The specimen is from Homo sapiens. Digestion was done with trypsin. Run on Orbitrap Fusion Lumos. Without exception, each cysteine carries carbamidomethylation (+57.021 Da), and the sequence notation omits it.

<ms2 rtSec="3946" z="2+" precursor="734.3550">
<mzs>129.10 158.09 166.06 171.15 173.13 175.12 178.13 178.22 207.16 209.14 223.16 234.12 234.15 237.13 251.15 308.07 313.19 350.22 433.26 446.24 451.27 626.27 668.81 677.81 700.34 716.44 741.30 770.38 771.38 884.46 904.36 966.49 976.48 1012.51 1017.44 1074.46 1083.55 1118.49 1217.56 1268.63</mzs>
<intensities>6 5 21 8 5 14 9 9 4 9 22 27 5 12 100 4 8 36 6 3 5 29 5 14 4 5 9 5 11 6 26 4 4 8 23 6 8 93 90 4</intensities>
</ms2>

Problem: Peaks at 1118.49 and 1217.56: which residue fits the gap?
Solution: The residue mass of valine (V) is 99.07, which matches the gap of 99.07.

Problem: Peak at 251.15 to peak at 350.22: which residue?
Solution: The separation is 99.07, consistent with valine (V) at residue mass 99.07.

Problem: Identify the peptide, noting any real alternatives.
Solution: {"LHVTLYN(+0.98)CSFGR": 0.99}

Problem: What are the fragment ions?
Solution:
- 158.09: y1-NH3
- 175.12: y1
- 209.14: int HV-CO
- 223.16: a2
- 237.13: int HV
- 251.15: b2
- 350.22: b3
- 433.26: b4-H2O
- 451.27: b4
- 626.27: y5
- 668.81: y11-H2O++
- 677.81: y11++
- 741.30: y6
- 904.36: y7
- 1017.44: y8
- 1118.49: y9
- 1217.56: y10

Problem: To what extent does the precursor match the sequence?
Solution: Since the calculated m/z is 734.3561, the error works out to -1.5 ppm.

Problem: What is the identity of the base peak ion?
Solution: The signal at m/z 251.15 corresponds to b2, namely the first 2 residues (LH), charge 1+.

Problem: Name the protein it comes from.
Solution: Plexin-B2 (PLXNB2, O15031), residues 753 to 764.

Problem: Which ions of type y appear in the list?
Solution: y1, y5, y6, y7, y8, y9, y10 and y11.